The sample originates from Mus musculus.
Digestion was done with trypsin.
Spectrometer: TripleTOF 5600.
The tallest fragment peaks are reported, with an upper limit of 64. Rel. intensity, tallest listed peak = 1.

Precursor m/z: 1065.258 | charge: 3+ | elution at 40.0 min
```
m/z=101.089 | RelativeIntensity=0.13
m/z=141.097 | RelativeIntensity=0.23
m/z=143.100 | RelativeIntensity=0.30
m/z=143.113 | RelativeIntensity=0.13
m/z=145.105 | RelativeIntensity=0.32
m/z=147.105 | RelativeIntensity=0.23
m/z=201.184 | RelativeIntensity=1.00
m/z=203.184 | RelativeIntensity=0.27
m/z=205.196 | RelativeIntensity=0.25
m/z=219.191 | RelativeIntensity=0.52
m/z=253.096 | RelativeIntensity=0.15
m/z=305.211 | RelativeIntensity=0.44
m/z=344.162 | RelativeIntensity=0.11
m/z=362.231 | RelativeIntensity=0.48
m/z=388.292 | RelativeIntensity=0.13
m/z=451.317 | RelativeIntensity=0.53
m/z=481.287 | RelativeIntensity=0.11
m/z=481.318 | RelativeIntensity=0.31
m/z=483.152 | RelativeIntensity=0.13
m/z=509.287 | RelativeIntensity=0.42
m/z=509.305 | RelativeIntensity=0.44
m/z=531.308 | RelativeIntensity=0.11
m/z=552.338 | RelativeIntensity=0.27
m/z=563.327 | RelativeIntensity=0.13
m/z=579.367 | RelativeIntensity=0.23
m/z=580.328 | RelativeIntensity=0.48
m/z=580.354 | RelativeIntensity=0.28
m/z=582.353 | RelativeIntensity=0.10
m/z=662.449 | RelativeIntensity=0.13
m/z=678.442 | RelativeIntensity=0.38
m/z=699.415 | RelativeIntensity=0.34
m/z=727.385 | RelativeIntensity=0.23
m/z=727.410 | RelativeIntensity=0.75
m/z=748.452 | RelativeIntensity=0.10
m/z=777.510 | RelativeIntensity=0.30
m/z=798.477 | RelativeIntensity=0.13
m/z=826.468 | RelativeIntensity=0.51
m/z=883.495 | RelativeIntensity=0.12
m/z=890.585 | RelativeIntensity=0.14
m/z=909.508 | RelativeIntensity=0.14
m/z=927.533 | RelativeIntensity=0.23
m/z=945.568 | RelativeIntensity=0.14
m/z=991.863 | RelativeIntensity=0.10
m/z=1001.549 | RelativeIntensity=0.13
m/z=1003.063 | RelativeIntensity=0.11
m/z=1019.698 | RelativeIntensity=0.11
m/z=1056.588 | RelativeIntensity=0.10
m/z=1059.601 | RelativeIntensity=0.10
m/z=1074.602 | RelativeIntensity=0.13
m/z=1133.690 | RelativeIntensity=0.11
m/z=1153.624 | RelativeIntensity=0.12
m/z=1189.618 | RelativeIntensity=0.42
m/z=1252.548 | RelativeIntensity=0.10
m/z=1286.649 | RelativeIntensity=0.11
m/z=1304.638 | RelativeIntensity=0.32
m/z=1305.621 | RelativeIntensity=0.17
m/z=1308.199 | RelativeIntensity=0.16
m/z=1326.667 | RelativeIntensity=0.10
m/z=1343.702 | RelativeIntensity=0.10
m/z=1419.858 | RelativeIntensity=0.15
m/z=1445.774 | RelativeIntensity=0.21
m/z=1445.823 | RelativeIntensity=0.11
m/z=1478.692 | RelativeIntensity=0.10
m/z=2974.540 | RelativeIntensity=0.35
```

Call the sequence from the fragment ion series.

With a charge of 3+, the precursor at m/z 1065.258 amounts to 3192.752 Da as a neutral molecule.

y series | from C-terminus | start H2O + H+ (19.018):
y1 451.317: +432.299 = K(+304.21)
y2 579.367: +128.050 = Q
y3 678.442: +99.075 = V
y4 777.510: +99.068 = V
y5 890.585: +113.075 = L/I
What is left from the last y ion to MH+: 2303.17 = an open gap

From a start of one proton (1.007), the b ions read from the N-terminal end:
b1 362.231: +361.224 = G with the terminal +304.21
b2 509.305: +147.074 = F
b3 580.328: +71.023 = A
b4 727.410: +147.082 = F
b5 826.468: +99.058 = V
b6 927.533: +101.065 = T
b7 1074.602: +147.069 = F
b8 1189.618: +115.016 = D
b9 1304.638: +115.020 = D

Across the two ladders, b 1304.638 to the complement of y 890.585: 999.54 = an open gap

So far the sequence reads (itraq8)-GFAFVTFDD<gap 999.54>LVVQK(itraq8), with masses in place of the unread parts. Read L as L or I.

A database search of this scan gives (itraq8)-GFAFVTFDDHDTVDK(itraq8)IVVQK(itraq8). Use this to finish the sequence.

- HDTVDK(itraq8): calculated 999.529, observed 999.54
Whole peptide: calculated 3192.759 Da, measured 3192.752.

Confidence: very strong, 99%
Peak assignments: 305.211 tag ion, 362.231 b1, 451.317 y1, 509.305 b2, 552.338 a3, 579.367 y2, 580.328 b3, 678.442 y3, 699.415 a4, 727.410 b4, 748.452 int. TVDK(itraq8), 777.510 y4, 798.477 a5, 826.468 b5, 890.585 y5, 909.508 b6-H2O, 927.533 b6, 945.568 y11 2+, 1003.063 y12 2+, 1056.588 b7-H2O, 1059.601 precursor-NH3 3+, 1074.602 b7, 1189.618 b8, 1286.649 b9-H2O, 1304.638 b9, 1308.199 b18 2+